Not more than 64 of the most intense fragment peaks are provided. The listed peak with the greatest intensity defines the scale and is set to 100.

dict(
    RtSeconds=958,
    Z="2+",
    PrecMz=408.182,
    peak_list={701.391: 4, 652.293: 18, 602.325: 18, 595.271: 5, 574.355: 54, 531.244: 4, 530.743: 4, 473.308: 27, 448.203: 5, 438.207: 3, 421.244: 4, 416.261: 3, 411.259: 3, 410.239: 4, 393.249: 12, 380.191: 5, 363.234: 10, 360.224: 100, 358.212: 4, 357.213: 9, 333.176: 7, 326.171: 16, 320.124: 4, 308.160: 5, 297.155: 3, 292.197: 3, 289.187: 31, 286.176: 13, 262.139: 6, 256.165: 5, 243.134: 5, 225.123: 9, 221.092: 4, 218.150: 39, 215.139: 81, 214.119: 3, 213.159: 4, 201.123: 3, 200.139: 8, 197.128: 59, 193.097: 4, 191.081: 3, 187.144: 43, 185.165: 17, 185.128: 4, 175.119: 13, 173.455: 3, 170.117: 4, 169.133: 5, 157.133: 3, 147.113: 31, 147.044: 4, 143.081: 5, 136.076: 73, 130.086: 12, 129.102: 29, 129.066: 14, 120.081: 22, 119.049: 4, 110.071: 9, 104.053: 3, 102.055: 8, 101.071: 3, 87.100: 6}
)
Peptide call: YGFDADK, probability 99%
PTMs: none | Chemical formula: C37H50N8O13 | Calculated mass: 814.3497 Da | Explained intensity: 24% | Taxon: Escherichia coli | Neutral mass: 814.349 Da | Residues whose order the peaks leave open: none
Fragment assignments: {"120.081": "immonium F", "129.102": "y1-H2O", "130.086": "y1-NH3", "136.076": "immonium Y", "147.113": "y1", "193.097": "a2", "221.092": "b2", "262.139": "y2", "320.124": "GFD internal", "333.176": "y3", "448.203": "y4", "595.271": "y5", "652.293": "y6"}

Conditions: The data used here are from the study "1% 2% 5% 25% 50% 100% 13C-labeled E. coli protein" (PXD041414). The sample was prepared from Escherichia coli. Escherichia coli was grown in M9 medium with glucose at several 13C atom abundances (natural abundance up to 99%) to provide partially labelled proteomes for developing and testing Aerith, a software tool that simulates and visualises isotopic envelopes of labelled peptides and metabolites. A few 50% runs were re-acquired with different precursor isolation windows. Recorded for this sample: material: cells; medium: M9 minimal medium with glucose; extract: TCA-acetone protein extract, FASP tryptic digest; treatment: 13C-glucose labelling; dose: 5% 13C atom abundance. Proteolysis was carried out with trypsin. Mass spectrometer Orbitrap Fusion, fragmentation HCD.